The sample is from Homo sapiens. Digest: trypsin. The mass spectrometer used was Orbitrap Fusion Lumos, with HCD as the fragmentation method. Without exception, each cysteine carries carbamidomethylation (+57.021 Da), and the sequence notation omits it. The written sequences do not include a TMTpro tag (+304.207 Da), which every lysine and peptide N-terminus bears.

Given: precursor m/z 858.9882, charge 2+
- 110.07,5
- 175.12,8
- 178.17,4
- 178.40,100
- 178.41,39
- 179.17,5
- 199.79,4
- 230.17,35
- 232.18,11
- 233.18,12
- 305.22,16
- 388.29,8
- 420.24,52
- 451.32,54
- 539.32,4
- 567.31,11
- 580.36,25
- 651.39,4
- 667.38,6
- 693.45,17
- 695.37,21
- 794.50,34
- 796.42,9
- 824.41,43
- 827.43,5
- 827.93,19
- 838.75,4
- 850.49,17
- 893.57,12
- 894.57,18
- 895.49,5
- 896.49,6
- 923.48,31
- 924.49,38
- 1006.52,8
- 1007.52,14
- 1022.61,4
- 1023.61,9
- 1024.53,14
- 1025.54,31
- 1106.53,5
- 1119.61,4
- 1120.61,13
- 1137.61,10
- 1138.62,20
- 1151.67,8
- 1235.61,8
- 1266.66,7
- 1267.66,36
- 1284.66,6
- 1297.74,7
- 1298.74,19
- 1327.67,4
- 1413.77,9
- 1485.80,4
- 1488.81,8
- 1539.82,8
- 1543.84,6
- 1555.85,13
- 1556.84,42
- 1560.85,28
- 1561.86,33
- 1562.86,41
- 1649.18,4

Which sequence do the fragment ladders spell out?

The precursor at m/z 858.9882, charge 2+, has a neutral mass of 1715.962 Da.

y series, reading in from the C-terminus, initial value water plus a proton (19.018):
y1 451.32: +432.30 = K(+304.21)
y2 580.36: +129.04 = E
y3 693.45: +113.09 = L/I
y4 794.50: +101.05 = T
y5 893.57: +99.07 = V
y6 1022.61: +129.04 = E
y8 1297.74: +275.13 = possibly F + Q (order not shown)
From the last y ion to the intact peptide (MH+): 419.23 = D with the terminal +304.21

b fragments, read from the N-terminus, starting with one proton (1.007):
b1 420.24: +419.23 = D with the terminal +304.21
b2 567.31: +147.07 = F
b3 695.37: +128.06 = Q
b4 824.41: +129.04 = E
b5 923.48: +99.07 = V
b6 1024.53: +101.05 = T
b7 1137.61: +113.08 = L/I
b8 1266.66: +129.05 = E
From the last b ion to the whole peptide (MH+ - H2O): 432.30 = K(+304.21)

The peptide matched here is DFQEVTLEK; its mass is calculated as 1715.959 Da. Note that the steps do not separate L from I.

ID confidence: 99%
Interpreted peaks: 305.22 [whole tag]; 420.24 [b1]; 451.32 [y1]; 539.32 [a2]; 567.31 [b2]; 580.36 [y2]; 667.38 [a3]; 693.45 [y3]; 695.37 [b3]; 794.50 [y4]; 796.42 [a4]; 824.41 [b4]; 893.57 [y5]; 895.49 [a5]; 896.49 [a5 13C]; 923.48 [b5]; 1006.52 [b6-H2O]; 1022.61 [y6]; 1024.53 [b6]; 1119.61 [b7-H2O]; 1137.61 [b7]; 1266.66 [b8]; 1297.74 [y8]